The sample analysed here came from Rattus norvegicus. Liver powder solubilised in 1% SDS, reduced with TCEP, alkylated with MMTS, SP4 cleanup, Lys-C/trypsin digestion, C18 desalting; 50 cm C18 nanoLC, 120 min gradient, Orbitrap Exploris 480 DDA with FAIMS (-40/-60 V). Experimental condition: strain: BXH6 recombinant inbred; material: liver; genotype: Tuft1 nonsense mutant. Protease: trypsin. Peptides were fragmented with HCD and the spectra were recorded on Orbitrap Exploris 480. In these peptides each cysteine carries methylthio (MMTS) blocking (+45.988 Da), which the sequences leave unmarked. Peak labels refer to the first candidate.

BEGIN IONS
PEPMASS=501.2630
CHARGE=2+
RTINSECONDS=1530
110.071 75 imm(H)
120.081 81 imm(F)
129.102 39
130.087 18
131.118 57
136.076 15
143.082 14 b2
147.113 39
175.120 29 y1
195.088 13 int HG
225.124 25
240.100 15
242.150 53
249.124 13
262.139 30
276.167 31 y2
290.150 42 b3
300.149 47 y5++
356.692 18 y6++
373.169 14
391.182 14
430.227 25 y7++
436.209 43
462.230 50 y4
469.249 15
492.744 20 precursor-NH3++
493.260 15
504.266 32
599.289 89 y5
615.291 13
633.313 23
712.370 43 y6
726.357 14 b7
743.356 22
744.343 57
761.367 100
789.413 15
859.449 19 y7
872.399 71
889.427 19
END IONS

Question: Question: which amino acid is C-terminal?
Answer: It is arginine (R).

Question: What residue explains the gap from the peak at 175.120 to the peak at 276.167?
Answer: A difference of 101.047 is observed; it matches threonine (T), residue mass 101.048.

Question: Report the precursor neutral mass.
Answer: 1000.511 Da, where the mass equals 2 times (m/z − 1.00728).

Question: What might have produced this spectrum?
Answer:
1) AAFLHGETR: 99%

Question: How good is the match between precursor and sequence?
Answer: Since the calculated m/z is 501.2618, the error works out to +2.4 ppm.